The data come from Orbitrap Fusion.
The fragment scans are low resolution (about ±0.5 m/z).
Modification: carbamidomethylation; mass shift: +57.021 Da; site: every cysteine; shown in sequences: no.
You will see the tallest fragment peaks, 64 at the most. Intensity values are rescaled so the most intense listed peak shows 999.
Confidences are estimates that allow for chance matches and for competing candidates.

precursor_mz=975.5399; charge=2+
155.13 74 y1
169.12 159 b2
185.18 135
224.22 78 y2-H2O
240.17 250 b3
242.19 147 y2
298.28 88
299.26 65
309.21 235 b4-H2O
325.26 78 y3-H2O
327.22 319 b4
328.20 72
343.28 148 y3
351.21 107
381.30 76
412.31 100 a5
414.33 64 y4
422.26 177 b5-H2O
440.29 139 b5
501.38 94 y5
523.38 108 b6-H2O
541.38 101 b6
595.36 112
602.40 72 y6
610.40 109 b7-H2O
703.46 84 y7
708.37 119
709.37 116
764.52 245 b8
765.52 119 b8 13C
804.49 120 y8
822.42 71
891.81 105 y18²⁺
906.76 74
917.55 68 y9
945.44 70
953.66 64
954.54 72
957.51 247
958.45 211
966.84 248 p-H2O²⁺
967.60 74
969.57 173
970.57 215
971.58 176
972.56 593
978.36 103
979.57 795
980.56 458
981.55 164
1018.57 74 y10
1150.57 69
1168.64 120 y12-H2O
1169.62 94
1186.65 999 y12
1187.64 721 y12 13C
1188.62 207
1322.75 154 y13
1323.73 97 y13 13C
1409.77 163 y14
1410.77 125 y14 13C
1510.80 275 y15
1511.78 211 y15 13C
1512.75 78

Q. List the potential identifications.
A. PAASITSK[Label:13C(6)15N(2)]PATLTTTSATSK[Label:13C(6)15N(2)]
ID confidence: very strong
Other possibilities: nothing close

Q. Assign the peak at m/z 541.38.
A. m/z 541.38 corresponds to b6, i.e. the first 6 residues (PAASIT), charge 1+.

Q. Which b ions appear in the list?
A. b2, b3, b4, b5, b6 and b8.

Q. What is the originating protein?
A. BUB3-interacting and GLEBS motif-containing protein ZNF207 (ZNF207, O43670), residues 343 to 362.

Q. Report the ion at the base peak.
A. That peak, m/z 1186.65, is y12: the last 12 residues (PATLTTTSATSK), charge 1+.